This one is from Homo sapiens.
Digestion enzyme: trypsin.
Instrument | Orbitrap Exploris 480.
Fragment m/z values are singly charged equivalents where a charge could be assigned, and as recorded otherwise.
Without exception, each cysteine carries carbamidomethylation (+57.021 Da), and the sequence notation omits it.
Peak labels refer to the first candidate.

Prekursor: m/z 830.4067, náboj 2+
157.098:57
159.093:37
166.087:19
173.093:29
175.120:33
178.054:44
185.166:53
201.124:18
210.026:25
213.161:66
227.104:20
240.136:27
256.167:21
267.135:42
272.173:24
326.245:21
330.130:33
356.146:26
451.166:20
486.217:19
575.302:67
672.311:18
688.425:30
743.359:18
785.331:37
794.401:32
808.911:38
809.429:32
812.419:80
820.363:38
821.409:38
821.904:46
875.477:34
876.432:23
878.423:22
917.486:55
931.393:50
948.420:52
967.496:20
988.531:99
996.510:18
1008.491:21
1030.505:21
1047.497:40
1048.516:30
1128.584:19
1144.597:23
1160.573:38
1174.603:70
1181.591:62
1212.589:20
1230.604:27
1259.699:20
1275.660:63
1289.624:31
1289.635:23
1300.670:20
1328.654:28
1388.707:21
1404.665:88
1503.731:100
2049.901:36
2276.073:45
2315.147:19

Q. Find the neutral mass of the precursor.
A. From (m/z − 1.00728) × 2 we get 1658.799 Da.

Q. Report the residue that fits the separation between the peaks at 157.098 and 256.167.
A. The two peaks differ by 99.069; this matches valine (V), residue mass 99.068.

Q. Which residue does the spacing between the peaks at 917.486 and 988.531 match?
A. Gap 71.045: alanine (A), residue mass 71.037.

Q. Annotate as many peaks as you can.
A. 157.098 -> b1, 159.093 -> imm(W), 256.167 -> b2, 330.130 -> int. VDD, 486.217 -> b4, 672.311 -> b5, 688.425 -> y6, 743.359 -> y13-H2O^2, 821.409 -> precursor-H2O^2, 821.904 -> precursor-NH3^2, 917.486 -> y8, 988.531 -> y9, 1174.603 -> y10, 1289.624 -> y11, 1404.665 -> y12, 1503.731 -> y13

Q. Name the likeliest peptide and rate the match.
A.
1. [Carbamyl]-IVDDWANDGWGLKK | 85%
2. none of these | 15%